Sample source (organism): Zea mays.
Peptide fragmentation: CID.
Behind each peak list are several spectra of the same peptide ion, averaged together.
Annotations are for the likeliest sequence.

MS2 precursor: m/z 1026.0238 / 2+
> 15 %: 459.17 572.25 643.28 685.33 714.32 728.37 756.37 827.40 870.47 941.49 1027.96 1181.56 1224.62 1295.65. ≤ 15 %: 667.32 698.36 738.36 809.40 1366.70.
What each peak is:
870.47: y10
941.49: y11
1224.62: y14
1295.65: y15
1366.70: y16
459.17: b4
572.25: b5
685.33: b6
756.37: b7
827.40: b8
1181.56: b12
667.32: b6-H2O
738.36: b7-H2O
809.40: b8-H2O
728.37: a7
Proposed peptides:
  EEEAILAAPDAAPGSGGAVLGR	90%
Modified residues: none
Molecular formula: C87H143N25O32
Calculated mass: 2050.0331 Da
Order not shown by the fragments: E1-A4, P9-A11, P13-R22